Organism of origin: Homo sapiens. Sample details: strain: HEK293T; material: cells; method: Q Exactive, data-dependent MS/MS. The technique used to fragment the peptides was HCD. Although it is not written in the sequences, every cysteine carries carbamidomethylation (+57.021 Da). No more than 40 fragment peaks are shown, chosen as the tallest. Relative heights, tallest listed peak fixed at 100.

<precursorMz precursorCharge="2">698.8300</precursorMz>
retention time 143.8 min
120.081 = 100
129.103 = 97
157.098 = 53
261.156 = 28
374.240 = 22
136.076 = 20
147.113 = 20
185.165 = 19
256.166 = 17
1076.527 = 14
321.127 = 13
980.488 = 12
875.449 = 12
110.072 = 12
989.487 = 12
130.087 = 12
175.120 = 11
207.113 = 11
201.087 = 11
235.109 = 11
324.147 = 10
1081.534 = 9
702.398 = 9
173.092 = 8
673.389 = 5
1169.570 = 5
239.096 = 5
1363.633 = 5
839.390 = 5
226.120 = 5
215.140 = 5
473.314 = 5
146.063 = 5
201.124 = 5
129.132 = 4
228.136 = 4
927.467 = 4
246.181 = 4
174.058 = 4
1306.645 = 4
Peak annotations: y1 +K at 147.113, y2 +N at 261.156, y3 +I at 374.240, y4 +V at 473.314, y6 +EA at 673.389, y8 +SD at 875.449, y9 +N at 989.487, y10 +S at 1076.527, b1 +(+42.01)-M at 174.058, b2 +F at 321.127, y1-H2O at 129.103, y1-NH3 at 130.087, a1 at 146.063, internal EA-CO at 173.092, internal EA at 201.087, internal FS-CO at 207.113, internal IN at 228.136, internal FS at 235.109, imm F at 120.081
Top candidate: (+42.01)-MFSNSDEAVINK
Confidence: high
Theoretical neutral mass: 1395.6340 Da; Protein's organism: Homo sapiens; Precursor neutral mass: 1395.645 Da; Order not fixed by the main ion series: S5-D6, E7-A8